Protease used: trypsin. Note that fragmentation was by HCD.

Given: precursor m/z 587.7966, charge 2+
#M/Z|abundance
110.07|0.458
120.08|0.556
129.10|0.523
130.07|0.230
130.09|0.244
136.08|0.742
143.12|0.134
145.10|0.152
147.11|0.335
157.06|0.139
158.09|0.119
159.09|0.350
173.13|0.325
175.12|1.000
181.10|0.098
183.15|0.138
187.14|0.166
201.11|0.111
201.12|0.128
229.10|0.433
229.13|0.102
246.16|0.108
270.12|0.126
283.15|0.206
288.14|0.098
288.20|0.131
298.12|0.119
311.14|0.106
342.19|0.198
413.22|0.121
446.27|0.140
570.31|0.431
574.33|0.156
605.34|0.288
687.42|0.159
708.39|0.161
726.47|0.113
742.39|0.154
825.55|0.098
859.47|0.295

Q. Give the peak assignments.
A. [(175.12, "y1 +R"), (246.16, "y2 +A"), (446.27, "y4 +TV"), (574.33, "y5 +Q"), (687.42, "y6 +L"), (859.47, "y8 +GD"), (158.09, "y1-NH3"), (229.13, "y2-NH3"), (298.12, "b2-H2O"), (288.14, "a2"), (159.09, "imm. W")]

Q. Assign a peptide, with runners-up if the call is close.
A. EWGDLQTVAR
P(correct): 99%
Not ruled out: none in contention